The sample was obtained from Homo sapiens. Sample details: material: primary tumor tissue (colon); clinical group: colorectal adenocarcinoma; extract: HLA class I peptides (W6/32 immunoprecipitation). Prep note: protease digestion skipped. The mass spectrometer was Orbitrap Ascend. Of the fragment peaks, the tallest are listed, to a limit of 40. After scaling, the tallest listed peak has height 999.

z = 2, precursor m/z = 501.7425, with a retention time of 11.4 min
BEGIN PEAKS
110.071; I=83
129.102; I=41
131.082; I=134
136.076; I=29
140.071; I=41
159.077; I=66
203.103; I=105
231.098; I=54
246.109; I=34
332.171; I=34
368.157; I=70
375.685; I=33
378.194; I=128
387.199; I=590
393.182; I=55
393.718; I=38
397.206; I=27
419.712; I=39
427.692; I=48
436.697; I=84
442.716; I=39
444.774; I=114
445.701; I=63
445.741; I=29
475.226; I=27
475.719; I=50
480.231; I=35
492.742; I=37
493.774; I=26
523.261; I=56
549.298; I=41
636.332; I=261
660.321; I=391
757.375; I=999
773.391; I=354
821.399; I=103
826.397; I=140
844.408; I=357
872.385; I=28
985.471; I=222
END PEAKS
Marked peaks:
523.26 y(4)
660.32 y(5) +H
757.38 y(6) +P
844.41 y(7) +S
159.08 b(2) +SA
246.11 b(3) +S
375.69 b(7)^2+
821.40 b(8) +A
826.40 y(7)-18
131.08 a(2)
492.74 precursor-18^2+
110.07 immonium H
136.08 immonium Y
Suggested sequence: SASPHRNAY
Confidence in the match: confident, 99%
PTMs: none
Chemical formula: C42H63N15O14
Mass error: +2.5 ppm
Intensity explained: 48%
Bonds covered: 6 of 8
Protein: Neurabin-1 (PPP1R9A, Q9ULJ8)
Organism: Homo sapiens
Order taken from the database: S1-A2, R6-N7